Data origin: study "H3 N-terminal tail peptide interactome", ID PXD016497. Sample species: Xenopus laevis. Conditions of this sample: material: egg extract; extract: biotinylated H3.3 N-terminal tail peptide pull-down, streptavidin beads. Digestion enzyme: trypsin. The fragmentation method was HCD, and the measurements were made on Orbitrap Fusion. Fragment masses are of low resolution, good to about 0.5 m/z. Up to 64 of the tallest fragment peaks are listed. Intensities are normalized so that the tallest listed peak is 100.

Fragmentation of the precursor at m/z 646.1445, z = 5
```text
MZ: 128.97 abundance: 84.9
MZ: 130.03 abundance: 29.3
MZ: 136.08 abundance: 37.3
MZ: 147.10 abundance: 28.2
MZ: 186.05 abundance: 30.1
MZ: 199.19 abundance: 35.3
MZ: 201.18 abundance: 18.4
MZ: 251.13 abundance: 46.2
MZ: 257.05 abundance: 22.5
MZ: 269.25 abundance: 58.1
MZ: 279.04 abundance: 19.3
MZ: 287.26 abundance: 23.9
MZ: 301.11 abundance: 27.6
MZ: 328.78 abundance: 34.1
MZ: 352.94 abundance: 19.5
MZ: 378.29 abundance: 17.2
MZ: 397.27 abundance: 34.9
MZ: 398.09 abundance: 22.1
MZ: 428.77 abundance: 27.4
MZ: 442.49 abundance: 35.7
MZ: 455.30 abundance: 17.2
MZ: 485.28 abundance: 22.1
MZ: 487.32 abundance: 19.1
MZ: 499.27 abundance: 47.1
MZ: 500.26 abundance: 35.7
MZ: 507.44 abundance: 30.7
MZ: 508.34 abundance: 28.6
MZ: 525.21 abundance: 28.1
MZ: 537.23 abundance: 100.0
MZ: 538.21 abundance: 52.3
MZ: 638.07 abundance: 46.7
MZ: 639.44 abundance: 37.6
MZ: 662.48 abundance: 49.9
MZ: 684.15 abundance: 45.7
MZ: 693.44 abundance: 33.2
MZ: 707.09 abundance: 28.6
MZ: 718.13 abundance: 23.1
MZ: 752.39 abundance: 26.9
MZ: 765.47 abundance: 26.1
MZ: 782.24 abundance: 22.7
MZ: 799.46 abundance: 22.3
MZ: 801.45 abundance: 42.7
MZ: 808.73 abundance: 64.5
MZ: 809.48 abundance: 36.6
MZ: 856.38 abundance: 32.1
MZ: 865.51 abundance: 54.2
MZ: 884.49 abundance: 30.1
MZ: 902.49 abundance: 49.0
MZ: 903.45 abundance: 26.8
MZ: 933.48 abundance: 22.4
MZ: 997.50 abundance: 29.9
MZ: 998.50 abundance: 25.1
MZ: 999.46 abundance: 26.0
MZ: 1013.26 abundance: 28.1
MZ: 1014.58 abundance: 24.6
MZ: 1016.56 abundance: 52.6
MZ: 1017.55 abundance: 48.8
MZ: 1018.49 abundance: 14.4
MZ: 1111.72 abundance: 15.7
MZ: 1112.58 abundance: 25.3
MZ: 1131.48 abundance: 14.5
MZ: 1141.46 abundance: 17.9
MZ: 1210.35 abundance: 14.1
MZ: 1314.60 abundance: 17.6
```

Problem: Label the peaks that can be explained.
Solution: y1 = 147.10 | y3 = 397.27 | y3 2+ = 199.19 | y4 = 525.21 | y6 = 801.45 | y7 = 902.49 | y8 = 1016.56 | y11 = 1314.60 | y12 2+ = 693.44 | b2 = 279.04 | b5 2+ = 301.11 | b9 2+ = 507.44 | b14 2+ = 808.73 | b22 3+ = 809.48 | y8-NH3 = 999.46 | y9-H2O = 1111.72 | y9-NH3 = 1112.58 | b4-NH3 = 487.32 | b14-H2O 2+ = 799.46 | a2 = 251.13 | Y immonium = 136.08 | y7 iso1 = 903.45

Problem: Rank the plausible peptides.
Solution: MFKPPMPPSRMDSLLIAGQINTYIQHIK 0.99